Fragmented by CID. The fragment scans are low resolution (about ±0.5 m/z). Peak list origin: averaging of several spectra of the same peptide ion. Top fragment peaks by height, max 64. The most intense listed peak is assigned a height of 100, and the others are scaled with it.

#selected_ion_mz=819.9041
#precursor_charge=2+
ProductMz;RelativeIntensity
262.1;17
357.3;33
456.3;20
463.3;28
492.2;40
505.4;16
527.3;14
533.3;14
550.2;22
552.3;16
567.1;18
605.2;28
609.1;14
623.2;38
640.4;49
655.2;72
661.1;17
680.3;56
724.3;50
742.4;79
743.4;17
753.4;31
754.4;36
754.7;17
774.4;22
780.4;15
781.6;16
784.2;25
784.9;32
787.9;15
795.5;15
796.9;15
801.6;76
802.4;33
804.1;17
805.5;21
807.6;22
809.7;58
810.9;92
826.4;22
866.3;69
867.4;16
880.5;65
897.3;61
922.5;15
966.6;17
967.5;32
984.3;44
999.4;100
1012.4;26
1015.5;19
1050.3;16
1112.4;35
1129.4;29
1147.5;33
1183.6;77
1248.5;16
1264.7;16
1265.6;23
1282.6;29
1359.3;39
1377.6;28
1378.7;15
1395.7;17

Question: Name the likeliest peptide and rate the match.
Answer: NELVALWASYTEKD
Assignment confidence: 0.99
Alternatives: none close

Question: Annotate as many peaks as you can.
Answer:
  262.1 y2
  357.3 b3
  456.3 b4
  492.2 y4
  527.3 b5
  640.4 b6
  655.2 y5
  742.4 y6
  743.4 y6 isotope
  753.4 b13++
  810.9 precursor-H2O++
  826.4 b7
  897.3 b8
  966.6 b9-H2O
  984.3 b9
  999.4 y8
  1112.4 y9
  1129.4 b10-H2O
  1147.5 b10
  1183.6 y10
  1248.5 b11
  1265.6 y11-NH3
  1282.6 y11
  1377.6 b12
  1378.7 b12 isotope
  1395.7 y12

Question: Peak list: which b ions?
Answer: b3, b4, b5, b6, b7, b8, b9, b10, b11, b12 and b13.